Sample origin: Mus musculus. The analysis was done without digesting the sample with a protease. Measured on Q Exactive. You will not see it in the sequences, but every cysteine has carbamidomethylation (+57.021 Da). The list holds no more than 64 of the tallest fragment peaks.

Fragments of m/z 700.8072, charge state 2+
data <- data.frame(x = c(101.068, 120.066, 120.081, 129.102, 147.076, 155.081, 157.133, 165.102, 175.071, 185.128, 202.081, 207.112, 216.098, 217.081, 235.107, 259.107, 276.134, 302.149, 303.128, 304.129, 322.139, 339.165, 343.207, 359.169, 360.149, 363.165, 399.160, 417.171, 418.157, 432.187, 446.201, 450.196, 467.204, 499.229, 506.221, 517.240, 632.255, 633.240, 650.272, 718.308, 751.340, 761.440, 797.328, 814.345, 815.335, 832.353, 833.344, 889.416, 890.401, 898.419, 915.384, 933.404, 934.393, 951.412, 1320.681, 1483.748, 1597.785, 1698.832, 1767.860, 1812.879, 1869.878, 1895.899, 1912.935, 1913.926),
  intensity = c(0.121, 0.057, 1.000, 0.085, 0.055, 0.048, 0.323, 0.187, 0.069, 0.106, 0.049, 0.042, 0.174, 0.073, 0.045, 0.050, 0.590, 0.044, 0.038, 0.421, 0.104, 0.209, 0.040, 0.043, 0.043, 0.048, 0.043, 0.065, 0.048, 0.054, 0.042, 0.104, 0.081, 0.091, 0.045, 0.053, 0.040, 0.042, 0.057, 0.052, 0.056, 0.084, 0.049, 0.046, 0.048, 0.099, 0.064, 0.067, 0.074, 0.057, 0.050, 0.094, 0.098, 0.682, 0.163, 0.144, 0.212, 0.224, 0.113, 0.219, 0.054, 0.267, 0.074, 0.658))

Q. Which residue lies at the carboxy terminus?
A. Threonine (T).

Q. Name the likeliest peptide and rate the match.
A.
#1 SSFQPGFGSAGGSNT	99%

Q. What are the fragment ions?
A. y1 at 120.066; immonium F at 120.081; a2 at 147.076; internal PG at 155.081; b2 at 175.071; internal SN at 202.081; internal SF-CO at 207.112; y2-H2O at 216.098; y2-NH3 at 217.081; internal SF at 235.107; internal FQ at 276.134; internal PGF at 302.149; y3-H2O at 303.128; b3-H2O at 304.129; b3 at 322.139; internal PGFG at 359.169; y4-H2O at 360.149; internal SFQ at 363.165; y5-H2O at 417.171; y5-NH3 at 418.157; b4-H2O at 432.187; internal PGFGS at 446.201; b4 at 450.196; y6 at 506.221; internal PGFGSA at 517.240; y8-H2O at 632.255; y8-NH3 at 633.240; y8 at 650.272; b7 at 751.340; y11-H2O at 933.404; y11-NH3 at 934.393; y11 at 951.412